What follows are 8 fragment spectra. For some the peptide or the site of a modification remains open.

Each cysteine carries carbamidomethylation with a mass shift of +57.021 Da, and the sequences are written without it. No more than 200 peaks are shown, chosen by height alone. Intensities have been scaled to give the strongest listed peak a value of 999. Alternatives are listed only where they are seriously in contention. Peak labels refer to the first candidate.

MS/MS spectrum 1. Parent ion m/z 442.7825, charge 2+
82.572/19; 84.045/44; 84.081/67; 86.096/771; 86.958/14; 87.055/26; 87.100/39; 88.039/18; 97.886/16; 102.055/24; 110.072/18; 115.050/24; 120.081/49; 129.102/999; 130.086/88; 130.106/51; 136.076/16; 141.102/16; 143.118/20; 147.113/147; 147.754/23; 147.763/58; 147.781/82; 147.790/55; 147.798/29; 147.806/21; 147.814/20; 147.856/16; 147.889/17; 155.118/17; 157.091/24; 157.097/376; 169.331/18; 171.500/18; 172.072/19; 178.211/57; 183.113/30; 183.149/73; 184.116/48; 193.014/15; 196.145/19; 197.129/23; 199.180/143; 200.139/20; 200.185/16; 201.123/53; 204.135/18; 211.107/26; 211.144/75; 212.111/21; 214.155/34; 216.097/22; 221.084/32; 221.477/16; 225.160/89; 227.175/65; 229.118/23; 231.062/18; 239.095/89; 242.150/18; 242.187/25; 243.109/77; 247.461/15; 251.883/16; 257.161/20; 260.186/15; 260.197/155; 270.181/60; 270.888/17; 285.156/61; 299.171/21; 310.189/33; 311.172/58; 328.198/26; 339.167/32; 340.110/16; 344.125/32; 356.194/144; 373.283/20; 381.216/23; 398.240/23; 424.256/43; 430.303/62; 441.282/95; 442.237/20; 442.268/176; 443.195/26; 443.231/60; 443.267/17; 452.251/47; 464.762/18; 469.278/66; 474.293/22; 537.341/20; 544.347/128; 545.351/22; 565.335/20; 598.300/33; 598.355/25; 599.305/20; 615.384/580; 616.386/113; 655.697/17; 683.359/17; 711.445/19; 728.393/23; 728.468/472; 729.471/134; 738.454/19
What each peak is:
  147.11 y1 +K
  260.20 y2 +L
  373.28 y3 +I
  430.30 y4 +G
  544.35 y5 +N
  615.38 y6 +A
  728.47 y7 +L
  129.10 y1-H2O
  130.09 y1-NH3
  242.19 y2-H2O
  598.36 y6-NH3
  711.45 y7-NH3
  243.11 int ANG
  285.16 int NGI
  299.17 int LAN
  356.19 int LANG
  398.24 int NGIL
  84.08 imm K-NH3
  86.10 imm L/I
  87.06 imm N
  87.10 imm L/I M+1
  130.11 y1-H2O M+1
  545.35 y5 M+1
  616.39 y6 M+1
  729.47 y7 M+1
Best candidate: [+42.0106]-ILANGILK at M+1
Posterior probability: 0.90
Also possible: none in contention
Mods: acetylation on the N-terminus

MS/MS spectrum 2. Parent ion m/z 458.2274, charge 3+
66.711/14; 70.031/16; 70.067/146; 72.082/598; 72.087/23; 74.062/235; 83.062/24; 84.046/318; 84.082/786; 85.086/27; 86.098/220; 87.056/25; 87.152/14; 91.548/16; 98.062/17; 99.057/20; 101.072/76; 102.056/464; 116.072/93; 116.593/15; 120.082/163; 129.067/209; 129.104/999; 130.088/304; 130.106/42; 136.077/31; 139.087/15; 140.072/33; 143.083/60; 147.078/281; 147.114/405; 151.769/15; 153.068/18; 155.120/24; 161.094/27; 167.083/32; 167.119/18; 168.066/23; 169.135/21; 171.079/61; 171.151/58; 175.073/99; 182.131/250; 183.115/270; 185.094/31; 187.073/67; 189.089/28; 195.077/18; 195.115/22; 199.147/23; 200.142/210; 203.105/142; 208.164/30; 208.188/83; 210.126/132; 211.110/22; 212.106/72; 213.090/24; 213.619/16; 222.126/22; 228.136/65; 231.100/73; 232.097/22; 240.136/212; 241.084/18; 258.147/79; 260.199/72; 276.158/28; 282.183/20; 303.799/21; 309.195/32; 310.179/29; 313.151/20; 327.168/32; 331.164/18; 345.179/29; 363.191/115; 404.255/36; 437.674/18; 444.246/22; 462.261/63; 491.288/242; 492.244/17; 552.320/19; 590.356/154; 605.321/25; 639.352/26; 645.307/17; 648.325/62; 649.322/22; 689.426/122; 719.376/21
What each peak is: none made
Best candidate: unknown

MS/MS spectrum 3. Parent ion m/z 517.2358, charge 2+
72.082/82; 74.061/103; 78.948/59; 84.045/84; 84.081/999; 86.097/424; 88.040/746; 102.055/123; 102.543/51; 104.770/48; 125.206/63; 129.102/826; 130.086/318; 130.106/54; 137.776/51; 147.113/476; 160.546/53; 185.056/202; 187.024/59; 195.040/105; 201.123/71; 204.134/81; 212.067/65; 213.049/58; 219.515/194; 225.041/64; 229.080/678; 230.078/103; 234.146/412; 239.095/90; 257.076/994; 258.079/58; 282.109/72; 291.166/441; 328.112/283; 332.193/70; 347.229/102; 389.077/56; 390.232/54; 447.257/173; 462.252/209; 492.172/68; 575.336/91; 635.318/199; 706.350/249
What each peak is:
  147.11 y1 +K
  234.15 y2 +S
  462.25 y4 +IN[+0.9840]
  575.34 y5 +I
  129.10 y1-H2O
  130.09 y1-NH3
  84.05 imm Q-NH3
  84.08 imm K-NH3
  86.10 imm L/I
  130.11 y1-H2O M+1
Best candidate: S[+79.9663]QYIIN[+0.9840]SK
Posterior probability: 0.95
Also possible: none in contention
Mods: phosphorylation on S1 and deamidation on N6
Error: +4.0 ppm

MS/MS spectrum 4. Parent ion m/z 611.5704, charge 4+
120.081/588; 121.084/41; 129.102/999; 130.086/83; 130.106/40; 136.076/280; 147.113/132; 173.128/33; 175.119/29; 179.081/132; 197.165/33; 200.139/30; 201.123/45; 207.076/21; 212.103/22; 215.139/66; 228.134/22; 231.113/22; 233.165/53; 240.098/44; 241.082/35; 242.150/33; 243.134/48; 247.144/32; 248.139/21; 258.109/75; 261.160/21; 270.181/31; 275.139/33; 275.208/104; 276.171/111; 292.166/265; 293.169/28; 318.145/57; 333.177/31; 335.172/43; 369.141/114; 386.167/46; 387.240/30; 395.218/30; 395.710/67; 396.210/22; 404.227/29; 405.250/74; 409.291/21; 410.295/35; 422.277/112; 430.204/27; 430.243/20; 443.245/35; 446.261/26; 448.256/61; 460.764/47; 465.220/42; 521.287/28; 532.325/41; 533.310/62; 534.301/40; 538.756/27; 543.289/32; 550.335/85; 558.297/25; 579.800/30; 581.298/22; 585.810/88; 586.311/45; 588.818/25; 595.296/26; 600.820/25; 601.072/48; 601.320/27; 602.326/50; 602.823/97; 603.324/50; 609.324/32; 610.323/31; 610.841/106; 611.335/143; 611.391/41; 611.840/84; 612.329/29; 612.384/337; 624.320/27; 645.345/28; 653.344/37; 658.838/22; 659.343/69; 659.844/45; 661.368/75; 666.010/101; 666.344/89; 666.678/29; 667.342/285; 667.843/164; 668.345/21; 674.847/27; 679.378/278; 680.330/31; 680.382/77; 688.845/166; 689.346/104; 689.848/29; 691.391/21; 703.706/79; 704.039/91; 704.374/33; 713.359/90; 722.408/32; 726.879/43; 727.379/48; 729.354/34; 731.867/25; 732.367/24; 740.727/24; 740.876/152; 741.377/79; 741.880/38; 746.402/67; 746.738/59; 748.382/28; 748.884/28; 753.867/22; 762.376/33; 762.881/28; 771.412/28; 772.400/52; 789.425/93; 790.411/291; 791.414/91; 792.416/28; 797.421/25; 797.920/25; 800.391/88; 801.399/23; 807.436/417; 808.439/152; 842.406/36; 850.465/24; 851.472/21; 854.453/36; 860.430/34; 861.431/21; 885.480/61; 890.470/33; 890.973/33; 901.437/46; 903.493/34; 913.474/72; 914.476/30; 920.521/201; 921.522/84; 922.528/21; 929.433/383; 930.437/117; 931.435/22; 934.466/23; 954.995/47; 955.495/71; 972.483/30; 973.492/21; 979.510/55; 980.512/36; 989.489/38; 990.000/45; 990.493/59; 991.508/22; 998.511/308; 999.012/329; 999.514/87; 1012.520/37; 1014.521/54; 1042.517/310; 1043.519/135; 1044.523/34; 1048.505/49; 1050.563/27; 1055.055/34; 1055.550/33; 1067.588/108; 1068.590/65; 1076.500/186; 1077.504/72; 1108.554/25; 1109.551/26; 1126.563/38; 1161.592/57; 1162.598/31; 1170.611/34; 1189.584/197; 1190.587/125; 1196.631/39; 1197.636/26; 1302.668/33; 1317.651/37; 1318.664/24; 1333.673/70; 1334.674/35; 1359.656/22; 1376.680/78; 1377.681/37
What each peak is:
  147.11 y1 +K
  275.21 y2 +K
  422.28 y3 +F
  550.34 y4 +Q
  679.38 y5 +E
  807.44 y6 +Q
  920.52 y7 +L
  460.76 y7(2+)
  1067.59 y8 +F
  1196.63 y9 +E
  890.47 y15(2+)
  955.00 y16(2+) +E
  998.51 y17(2+) +S
  666.01 y17(3+)
  1055.06 y18(2+) +I
  703.71 y18(3+)
  746.40 y19(3+) +K
  129.10 y1-H2O
  130.09 y1-NH3
  405.25 y3-NH3
  532.33 y4-H2O
  533.31 y4-NH3
  661.37 y5-H2O
  789.43 y6-H2O
  790.41 y6-NH3
  395.22 y6-H2O(2+)
  395.71 y6-NH3(2+)
  903.49 y7-NH3
  1050.56 y8-NH3
  726.88 y12-NH3(2+)
  955.50 b8-H2O
  579.80 b10-NH3(2+)
  173.13 int IS-CO
  201.12 int IS
  233.17 int FL-CO
  240.10 int QE-H2O
  242.15 int LQ
  258.11 int QE
  261.16 int FL
  276.17 int FK
  386.17 int QEQ
  404.23 int QFK
  430.20 int SEGR
  120.08 imm F
  136.08 imm Y
  121.08 imm F M+1
  130.11 y1-H2O M+1
  396.21 y6-NH3(2+) M+1
  666.34 y17(3+) M+1
  666.68 y17(3+) M+2
  680.38 y5 M+1
  704.04 y18(3+) M+1
  704.37 y18(3+) M+2
  727.38 y12-NH3(2+) M+1
  746.74 y19(3+) M+1
  791.41 y6-NH3 M+1
  792.42 y6-NH3 M+2
  808.44 y6 M+1
  890.97 y15(2+) M+1
  921.52 y7 M+1
  922.53 y7 M+2
  999.01 y17(2+) M+1
  999.51 y17(2+) M+2
  1055.55 y18(2+) M+1
  1068.59 y8 M+1
  1197.64 y9 M+1
Best candidate: [+42.0106]-YKISEGRPTTAEFLQEQFKK at M+1
Posterior probability: 0.90
Also possible: none in contention
Mods: acetylation on the N-terminus

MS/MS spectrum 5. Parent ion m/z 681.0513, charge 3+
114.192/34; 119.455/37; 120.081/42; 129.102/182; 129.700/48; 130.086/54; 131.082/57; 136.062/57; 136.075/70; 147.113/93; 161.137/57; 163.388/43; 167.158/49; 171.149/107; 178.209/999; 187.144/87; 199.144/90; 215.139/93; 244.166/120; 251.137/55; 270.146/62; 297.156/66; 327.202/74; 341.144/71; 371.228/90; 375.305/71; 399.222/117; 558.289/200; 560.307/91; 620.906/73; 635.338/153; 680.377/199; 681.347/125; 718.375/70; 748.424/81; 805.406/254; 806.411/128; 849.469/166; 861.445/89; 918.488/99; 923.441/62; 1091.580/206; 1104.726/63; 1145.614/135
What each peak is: none made
Best candidate: unknown

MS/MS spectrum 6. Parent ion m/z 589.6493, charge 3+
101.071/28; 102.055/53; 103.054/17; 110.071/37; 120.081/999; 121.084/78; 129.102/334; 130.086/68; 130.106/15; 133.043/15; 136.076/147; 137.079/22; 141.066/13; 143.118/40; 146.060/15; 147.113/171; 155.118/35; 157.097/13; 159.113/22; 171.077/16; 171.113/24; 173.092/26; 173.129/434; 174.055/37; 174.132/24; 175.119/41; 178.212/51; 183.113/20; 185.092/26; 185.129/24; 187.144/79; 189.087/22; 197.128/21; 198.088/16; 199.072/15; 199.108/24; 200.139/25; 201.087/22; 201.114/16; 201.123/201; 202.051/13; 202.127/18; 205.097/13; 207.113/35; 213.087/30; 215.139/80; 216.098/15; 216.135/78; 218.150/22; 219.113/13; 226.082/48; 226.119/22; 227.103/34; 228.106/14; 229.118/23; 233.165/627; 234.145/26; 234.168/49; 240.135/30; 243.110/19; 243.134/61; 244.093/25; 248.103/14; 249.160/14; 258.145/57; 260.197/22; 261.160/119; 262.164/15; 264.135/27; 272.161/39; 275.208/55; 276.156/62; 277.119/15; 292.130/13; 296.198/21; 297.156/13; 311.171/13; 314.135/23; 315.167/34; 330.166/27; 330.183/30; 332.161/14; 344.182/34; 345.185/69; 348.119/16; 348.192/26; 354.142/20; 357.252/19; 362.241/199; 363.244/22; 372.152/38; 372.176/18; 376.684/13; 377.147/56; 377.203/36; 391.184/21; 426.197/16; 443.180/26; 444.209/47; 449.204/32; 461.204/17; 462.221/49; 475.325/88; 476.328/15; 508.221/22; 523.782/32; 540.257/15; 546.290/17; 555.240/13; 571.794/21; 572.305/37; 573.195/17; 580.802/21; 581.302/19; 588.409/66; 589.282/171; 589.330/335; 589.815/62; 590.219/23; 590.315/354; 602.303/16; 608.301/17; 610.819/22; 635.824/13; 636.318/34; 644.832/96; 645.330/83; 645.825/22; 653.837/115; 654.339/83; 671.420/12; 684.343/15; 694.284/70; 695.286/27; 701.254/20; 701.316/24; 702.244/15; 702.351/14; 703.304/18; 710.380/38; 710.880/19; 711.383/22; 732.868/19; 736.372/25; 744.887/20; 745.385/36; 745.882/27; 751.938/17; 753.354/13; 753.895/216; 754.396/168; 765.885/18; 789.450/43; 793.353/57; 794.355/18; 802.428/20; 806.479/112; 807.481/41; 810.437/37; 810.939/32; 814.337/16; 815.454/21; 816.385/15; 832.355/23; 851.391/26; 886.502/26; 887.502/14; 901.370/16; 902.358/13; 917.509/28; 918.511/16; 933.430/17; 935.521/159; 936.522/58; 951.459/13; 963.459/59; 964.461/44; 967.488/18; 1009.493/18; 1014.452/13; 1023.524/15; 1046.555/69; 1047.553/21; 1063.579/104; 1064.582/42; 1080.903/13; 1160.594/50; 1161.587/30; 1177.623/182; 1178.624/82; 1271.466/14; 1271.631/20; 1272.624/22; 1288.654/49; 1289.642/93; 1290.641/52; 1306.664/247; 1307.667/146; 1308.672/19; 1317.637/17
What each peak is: none made
Best candidate: no peptide assigned

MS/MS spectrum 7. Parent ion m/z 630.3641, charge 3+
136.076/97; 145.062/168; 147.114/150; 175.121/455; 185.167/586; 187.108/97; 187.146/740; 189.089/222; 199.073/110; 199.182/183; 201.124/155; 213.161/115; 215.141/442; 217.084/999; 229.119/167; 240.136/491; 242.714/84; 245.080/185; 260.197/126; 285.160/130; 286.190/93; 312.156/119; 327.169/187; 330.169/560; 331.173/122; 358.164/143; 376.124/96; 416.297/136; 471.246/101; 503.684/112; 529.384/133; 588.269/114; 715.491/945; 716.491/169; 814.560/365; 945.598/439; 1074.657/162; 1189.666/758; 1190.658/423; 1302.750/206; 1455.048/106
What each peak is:
  175.12 y1 +R
  416.30 y3 +LK
  529.38 y4 +I
  715.49 y6 +SV
  814.56 y7 +V
  945.60 y8 +M
  1074.66 y9 +E
  1189.67 y10 +D
  1302.75 y11 +I
  286.19 y2-NH3
  312.16 int LSE-H2O
  330.17 int LSE
  358.16 int IDE
  376.12 int DEM
  471.25 int EIID
  331.17 int LSE M+1
  716.49 y6 M+1
  1190.66 y10 M+1
Best candidate: [+42.0106]-TLSEIIDEMVSVILKR at M+1
Posterior probability: 0.99
Also possible: none in contention
Mods: acetylation on the N-terminus

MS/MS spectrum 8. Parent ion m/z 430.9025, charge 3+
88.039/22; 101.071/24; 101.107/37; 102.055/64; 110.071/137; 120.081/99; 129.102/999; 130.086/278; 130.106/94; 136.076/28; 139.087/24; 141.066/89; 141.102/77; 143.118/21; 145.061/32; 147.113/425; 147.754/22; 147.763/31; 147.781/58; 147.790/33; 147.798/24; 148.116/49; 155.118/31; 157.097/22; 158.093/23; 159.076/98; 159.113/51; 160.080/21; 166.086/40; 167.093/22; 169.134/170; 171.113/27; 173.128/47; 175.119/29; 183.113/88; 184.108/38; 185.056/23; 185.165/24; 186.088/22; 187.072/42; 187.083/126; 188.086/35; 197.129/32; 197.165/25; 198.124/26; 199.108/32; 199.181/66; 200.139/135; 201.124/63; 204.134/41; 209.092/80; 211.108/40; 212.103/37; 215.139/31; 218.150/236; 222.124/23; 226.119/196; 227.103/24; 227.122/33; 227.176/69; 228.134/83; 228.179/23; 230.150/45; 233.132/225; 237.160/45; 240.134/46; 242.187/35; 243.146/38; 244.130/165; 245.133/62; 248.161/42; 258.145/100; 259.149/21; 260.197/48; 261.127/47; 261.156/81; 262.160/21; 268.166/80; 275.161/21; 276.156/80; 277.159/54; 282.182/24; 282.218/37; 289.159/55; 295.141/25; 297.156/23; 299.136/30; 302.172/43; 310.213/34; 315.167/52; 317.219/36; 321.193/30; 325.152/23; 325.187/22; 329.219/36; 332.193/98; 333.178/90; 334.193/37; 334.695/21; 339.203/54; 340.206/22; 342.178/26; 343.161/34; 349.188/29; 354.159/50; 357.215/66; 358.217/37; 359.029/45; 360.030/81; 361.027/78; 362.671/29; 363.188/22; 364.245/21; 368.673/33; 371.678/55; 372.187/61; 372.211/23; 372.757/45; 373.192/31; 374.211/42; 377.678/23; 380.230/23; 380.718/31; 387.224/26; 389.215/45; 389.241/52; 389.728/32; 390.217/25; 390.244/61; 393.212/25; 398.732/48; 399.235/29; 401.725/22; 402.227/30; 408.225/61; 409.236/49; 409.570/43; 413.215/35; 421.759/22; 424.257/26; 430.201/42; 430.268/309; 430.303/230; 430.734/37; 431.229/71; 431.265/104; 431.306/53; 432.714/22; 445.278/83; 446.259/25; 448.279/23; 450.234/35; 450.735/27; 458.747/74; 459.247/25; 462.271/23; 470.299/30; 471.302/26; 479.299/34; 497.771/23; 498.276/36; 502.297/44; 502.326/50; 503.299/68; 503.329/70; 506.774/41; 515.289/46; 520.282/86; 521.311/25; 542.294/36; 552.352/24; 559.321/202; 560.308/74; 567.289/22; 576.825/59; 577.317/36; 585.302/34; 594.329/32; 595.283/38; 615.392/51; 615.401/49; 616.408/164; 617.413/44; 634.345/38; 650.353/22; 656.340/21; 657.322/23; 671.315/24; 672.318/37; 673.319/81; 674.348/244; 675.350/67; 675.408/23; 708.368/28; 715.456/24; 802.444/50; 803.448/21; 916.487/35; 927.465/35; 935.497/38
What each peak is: none made
Best candidate: no reliable match

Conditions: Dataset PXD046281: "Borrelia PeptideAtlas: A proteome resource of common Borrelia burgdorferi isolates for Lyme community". Sampled organism(s): Borreliella burgdorferi.